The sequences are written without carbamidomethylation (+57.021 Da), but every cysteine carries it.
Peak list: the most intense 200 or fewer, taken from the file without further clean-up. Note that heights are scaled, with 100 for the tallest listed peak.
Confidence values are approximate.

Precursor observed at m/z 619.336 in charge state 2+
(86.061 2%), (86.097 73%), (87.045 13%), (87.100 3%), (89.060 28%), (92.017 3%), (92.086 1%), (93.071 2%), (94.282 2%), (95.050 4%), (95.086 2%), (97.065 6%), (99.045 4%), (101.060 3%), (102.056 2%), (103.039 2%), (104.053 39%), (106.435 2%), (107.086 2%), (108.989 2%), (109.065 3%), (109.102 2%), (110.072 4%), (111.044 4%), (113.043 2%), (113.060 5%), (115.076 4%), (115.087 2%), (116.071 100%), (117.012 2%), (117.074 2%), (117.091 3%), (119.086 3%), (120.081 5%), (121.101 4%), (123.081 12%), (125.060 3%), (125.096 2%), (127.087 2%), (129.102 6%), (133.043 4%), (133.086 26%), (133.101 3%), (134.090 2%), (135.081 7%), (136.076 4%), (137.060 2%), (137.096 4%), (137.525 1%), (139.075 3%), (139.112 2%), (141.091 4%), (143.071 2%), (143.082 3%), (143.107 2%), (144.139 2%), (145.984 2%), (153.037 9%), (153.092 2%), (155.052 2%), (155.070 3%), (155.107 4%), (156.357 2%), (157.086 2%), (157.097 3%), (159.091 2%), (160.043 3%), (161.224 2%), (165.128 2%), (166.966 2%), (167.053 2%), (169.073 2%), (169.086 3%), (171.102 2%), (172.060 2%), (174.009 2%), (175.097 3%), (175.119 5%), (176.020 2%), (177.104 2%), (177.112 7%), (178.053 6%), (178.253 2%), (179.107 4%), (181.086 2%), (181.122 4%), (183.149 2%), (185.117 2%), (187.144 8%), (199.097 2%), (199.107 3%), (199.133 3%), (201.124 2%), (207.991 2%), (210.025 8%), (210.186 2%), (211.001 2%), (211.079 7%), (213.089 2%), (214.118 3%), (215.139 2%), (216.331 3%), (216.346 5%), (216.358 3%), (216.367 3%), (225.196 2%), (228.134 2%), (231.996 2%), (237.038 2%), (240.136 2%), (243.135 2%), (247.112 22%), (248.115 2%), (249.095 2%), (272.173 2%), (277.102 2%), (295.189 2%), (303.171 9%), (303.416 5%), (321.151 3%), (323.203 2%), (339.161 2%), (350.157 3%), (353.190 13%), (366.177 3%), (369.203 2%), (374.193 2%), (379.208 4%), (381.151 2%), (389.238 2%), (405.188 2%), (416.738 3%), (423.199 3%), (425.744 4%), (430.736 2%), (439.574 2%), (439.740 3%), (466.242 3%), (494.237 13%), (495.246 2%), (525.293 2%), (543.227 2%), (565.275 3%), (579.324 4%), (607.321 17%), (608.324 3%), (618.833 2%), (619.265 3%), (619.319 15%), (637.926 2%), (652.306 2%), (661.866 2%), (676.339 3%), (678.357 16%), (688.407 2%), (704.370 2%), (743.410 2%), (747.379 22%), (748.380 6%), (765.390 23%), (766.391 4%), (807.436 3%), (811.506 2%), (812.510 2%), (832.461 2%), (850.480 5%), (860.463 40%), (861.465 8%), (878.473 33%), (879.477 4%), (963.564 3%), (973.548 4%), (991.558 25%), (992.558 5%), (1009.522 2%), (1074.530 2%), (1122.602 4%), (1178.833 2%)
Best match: LDHGAIASLLMP
ID confidence: 99%
Modifications: none
Chemical formula: C55H92N14O16S
Calculated monoisotopic mass: 1236.6536 Da
Protein match: Hemerythrin-like domain-containing protein (NITINOP_0167, A0A0S4KLA6)
Peak labels:
m/z 116.071: y1
m/z 247.112: y2
m/z 366.177: b3
m/z 423.199: b4
m/z 494.237: b5
m/z 607.321: b6
m/z 678.357: b7
m/z 765.390: b8
m/z 878.473: b9
m/z 439.740: b9 2+
m/z 991.558: b10
m/z 1122.602: b11
m/z 405.188: b4-H2O
m/z 747.379: b8-H2O
m/z 374.193: b8-H2O 2+
m/z 860.463: b9-H2O
m/z 430.736: b9-H2O 2+
m/z 973.548: b10-H2O
m/z 201.124: a2
m/z 466.242: a5
m/z 579.324: a6
m/z 850.480: a9
m/z 963.564: a10
m/z 379.208: int(HGAI)
m/z 381.151: int(DHGA)
m/z 86.097: imm(L/I)
m/z 104.053: imm(M)
m/z 110.072: imm(H)
m/z 87.100: imm(L/I) isotope
m/z 117.074: y1 isotope
m/z 248.115: y2 isotope
m/z 608.324: b6 isotope
m/z 748.380: b8-H2O isotope
m/z 766.391: b8 isotope
m/z 861.465: b9-H2O isotope
m/z 879.477: b9 isotope
m/z 992.558: b10 isotope

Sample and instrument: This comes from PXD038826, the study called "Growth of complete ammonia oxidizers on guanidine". Species: Candidatus Nitrospira inopinata. Cells lysed in urea/thiourea, reduced with DTT, alkylated with iodoacetamide, trypsin digested, desalted on C18 ZipTips; nanoLC-MS on Q Exactive HF, Orbitrap MS 350-1550 m/z at 120,000 resolution. Proteins were proteolysed with trypsin. Which instrument and fragmentation? Q Exactive HF and HCD.